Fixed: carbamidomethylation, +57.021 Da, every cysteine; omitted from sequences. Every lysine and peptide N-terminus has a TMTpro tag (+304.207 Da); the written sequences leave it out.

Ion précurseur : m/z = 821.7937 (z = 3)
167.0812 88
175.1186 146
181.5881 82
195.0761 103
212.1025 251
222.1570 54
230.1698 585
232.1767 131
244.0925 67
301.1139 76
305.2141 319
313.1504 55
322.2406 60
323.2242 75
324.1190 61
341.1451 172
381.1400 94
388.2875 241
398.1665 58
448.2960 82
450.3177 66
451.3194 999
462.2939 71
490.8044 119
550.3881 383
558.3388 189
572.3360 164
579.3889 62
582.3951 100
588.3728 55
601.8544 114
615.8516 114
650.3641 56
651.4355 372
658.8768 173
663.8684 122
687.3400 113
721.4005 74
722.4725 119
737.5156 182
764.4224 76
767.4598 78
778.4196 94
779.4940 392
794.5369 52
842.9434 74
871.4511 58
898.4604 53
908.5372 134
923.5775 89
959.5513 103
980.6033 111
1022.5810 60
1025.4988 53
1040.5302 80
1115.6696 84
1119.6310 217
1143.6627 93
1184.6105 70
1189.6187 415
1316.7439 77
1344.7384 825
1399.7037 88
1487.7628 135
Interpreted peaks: 451.3194 [y1]; 550.3881 [y2]; 651.4355 [y3]; 722.4725 [y4]; 779.4940 [y5]; 908.5372 [y6]; 1022.5810 [y7]; 1119.6310 [y8]; 737.5156 [b1]; 794.5369 [b2]; 923.5775 [b3]; 462.2939 [b3(2+)]; 980.6033 [b4]; 490.8044 [b4(2+)]; 1143.6627 [b5]; 572.3360 [b5(2+)]; 615.8516 [b6(2+)]; 1344.7384 [b7]; 721.4005 [b8(2+)]; 778.4196 [b9(2+)]; 842.9434 [b10(2+)]; 871.4511 [b11(2+)]; 663.8684 [b7-18(2+)]; 898.4604 [b12-17(2+)]; 1115.6696 [a5]; 1316.7439 [a7]; 212.1025 [int NP]; 244.0925 [int NE]; 301.1139 [int NEG]; 341.1451 [int PNE]; 398.1665 [int PNEG]; 305.2141 [tag ion]
What it could be:
1. KGEGYSNPNEGATVK (0.99)
Mods: only the fixed ones
Calculated monoisotopic mass: 2462.3587 Da
Intensity explained: 61%
Bond coverage: 14 of 14
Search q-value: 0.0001
From protein: Peptidyl-prolyl cis-trans isomerase FKBP5 (Fkbp5, Q64378)
Position in protein: 155-169
Protein's organism: Mus musculus
Precursor neutral mass: 2462.359 Da
Residues whose order the peaks leave open: none

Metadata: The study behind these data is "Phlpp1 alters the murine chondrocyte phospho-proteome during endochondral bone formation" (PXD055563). The sample was prepared from Mus musculus. Experimental condition: material: chondrocytes; extract: total protein (unenriched); fraction: 07. Protein digestion was performed with trypsin. The instrument used was Orbitrap Fusion Lumos.